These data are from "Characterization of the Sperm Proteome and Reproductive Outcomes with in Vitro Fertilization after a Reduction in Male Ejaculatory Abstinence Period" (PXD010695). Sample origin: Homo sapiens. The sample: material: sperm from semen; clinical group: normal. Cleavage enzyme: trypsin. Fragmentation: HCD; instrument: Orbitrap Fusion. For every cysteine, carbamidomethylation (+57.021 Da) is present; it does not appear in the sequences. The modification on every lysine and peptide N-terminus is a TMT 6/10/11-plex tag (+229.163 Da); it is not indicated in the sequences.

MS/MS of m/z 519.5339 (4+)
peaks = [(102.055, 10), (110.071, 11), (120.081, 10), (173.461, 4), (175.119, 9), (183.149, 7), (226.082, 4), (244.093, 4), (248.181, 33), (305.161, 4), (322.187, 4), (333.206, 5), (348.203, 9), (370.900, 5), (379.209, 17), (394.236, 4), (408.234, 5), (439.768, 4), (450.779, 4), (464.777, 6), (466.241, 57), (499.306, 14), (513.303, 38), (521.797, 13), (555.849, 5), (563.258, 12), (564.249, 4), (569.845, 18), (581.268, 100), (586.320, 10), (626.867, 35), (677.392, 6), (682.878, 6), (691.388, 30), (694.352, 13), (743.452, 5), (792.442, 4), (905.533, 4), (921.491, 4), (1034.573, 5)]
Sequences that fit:
#1 PLHISTFINELDSGFR (confidence 99%)
Modified residues: only the fixed ones
Bonds covered: 10 of 15
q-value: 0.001
Protein: Translin (TSN, Q15631)
Organism: Homo sapiens
Observed mass: 2074.106 Da
Order taken from the database: P1-T6
Ions assigned: y5 581.268 | y4 466.241 | b7++ 513.303 | b9++ 626.867 | b10++ 691.388 | b8++ 569.845 | y3 379.209 | y6 694.352 | y5-H2O 563.258 | immonium H 110.071 | immonium F 120.081 | immonium E 102.055 | y1 175.119 | b10-NH3++ 682.878 | y2 322.187 | int. NE-H2O 226.082 | y2-NH3 305.161 | int. NE 244.093 | b6++ 439.768